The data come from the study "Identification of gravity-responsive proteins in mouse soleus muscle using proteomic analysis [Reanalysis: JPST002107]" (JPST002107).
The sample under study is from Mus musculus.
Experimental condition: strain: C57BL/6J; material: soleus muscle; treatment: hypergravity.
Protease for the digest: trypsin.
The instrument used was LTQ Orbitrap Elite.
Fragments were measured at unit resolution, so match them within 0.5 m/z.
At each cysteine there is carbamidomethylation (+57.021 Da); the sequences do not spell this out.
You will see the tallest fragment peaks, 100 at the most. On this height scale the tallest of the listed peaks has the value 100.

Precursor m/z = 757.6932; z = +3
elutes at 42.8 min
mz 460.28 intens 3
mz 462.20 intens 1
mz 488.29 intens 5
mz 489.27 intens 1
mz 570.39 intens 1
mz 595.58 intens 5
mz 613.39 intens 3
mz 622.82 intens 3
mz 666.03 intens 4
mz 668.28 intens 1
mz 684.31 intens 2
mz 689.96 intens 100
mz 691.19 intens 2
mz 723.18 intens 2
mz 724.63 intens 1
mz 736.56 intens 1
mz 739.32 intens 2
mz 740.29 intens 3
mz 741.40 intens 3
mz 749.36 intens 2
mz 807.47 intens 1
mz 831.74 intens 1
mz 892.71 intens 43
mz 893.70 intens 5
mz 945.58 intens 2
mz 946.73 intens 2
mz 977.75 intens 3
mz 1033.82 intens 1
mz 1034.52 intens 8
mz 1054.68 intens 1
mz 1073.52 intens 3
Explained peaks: 460.28 [a5]; 488.29 [b5]; 489.27 [b5 isotope]; 595.58 [y19+++]; 613.39 [y13-H2O++]; 689.96 [y22+++]; 892.71 [y19++]; 977.75 [y21++]
Ranking:
1. GFP[Oxidation]GLP[Oxidation]GPSGEPGKQGPSGSSGER (prob. 0.15)
2. GFP[Oxidation]GLPGPSGEP[Oxidation]GKQGPSGSSGER (prob. 0.15)
3. GFP[Oxidation]GLPGPSGEPGKQGP[Oxidation]SGSSGER (prob. 0.10)
Localization is not certain.